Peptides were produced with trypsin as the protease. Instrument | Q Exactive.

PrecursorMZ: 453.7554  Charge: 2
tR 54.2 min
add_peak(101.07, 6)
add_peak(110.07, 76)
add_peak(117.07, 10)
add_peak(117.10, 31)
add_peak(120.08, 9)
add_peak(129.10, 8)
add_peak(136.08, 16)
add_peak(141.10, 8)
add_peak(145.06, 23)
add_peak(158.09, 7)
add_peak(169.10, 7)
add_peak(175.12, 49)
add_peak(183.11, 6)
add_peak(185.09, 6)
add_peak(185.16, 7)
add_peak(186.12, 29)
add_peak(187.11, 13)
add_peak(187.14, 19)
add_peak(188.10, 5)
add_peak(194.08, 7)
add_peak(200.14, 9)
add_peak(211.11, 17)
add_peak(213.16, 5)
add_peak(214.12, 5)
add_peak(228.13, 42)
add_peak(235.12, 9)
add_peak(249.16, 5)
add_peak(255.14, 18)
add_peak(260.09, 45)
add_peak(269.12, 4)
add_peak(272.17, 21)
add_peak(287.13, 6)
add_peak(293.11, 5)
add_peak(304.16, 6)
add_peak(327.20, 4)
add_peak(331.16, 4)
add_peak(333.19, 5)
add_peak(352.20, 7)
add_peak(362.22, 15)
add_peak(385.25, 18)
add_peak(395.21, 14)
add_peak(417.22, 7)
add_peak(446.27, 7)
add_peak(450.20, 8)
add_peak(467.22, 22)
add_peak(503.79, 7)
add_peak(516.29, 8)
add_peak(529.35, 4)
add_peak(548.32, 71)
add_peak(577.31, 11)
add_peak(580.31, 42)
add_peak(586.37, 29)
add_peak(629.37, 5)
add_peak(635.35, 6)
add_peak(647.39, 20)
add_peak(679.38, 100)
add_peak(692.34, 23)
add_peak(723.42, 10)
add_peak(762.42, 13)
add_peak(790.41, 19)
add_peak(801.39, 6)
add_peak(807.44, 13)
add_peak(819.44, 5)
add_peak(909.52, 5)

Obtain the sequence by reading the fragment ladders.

The neutral mass is 905.496 Da for the 2+ precursor at m/z 453.7554.

y series read C-terminus first; origin at water plus a proton (19.018):
y1 175.12: +156.10 = R
y2 304.16: +129.04 = E
y3 467.22: +163.06 = Y
y4 580.31: +113.09 = L/I
y5 679.38: +99.07 = V
y6 807.44: +128.06 = Q
From the last y ion to the intact peptide (MH+): 99.06 = V

b ions: N-terminus first, starting mass one proton (1.007):
b2 228.13: +227.12 = perhaps A + R, or L/I + N, or Q + V (order unknown)
b3 327.20: +99.07 = V

The peptide matched here is VQVLYER; its mass is calculated as 905.497 Da. The steps do not tell L from I, so the letters chosen there are not shown by the ladders.

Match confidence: firm, 99%
Interpreted peaks: immonium Q = 101.07; immonium Y = 136.08; y1-NH3 = 158.09; y1 = 175.12; a2 = 200.14; b2-NH3 = 211.11; b2 = 228.13; y2-NH3 = 287.13; y2 = 304.16; b3 = 327.20; y6-H2O^2 = 395.21; y3-NH3 = 450.20; y3 = 467.22; y4 = 580.31; y5 = 679.38; y6-NH3 = 790.41; y6 = 807.44
Probably co-isolated: SGDVYIPR [z=2] - b2 = 145.06; b3 = 260.09; y2 = 272.17; y3 = 385.25; y4 = 548.32; y5 = 647.39; y6 = 762.42; y7 = 819.44